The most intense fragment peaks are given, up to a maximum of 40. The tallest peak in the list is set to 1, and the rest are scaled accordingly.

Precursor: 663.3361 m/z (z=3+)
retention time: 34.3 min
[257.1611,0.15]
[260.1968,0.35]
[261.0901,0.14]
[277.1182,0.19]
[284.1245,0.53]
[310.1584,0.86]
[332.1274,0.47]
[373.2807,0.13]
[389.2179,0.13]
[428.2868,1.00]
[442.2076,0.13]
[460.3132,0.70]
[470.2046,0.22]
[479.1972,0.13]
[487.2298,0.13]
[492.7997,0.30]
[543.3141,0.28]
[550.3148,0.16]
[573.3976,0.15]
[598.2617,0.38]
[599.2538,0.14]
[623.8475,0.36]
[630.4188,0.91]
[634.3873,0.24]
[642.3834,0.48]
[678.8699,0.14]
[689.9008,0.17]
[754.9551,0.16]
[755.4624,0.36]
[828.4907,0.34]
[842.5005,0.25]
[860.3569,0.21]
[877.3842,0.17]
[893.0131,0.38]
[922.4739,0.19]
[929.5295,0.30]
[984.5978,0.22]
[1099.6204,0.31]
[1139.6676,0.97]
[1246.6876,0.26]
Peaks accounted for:
y2 260.1968
internal-PAD 284.1245
y3 373.2807
y4 460.3132
internal-PADW 470.2046
y7^2 492.7997
y8^2 550.3148
y5 573.3976
internal-PADWQ 598.2617
y9^2 623.8475
y6 630.4188
y10-H2O^2 678.8699
y14^2 922.4739
y7 984.5978
y8 1099.6204
y9 1246.6876
Top hit: GSPADWQFDK(+226.08)GISLIK (good)
Precursor mass error: -0.4 ppm
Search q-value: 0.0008
Protein match: Immunity MXAN-0049 protein domain-containing protein (MXAN_0046, Q1DG94)
Location: 40-55
Measured neutral mass: 1986.986 Da

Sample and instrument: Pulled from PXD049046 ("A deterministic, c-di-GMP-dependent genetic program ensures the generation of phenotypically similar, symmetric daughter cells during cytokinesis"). Sample species: Myxococcus xanthus. Protein cleavage by trypsin. The fragmentation method was HCD, and the measurements were made on Orbitrap Exploris 480.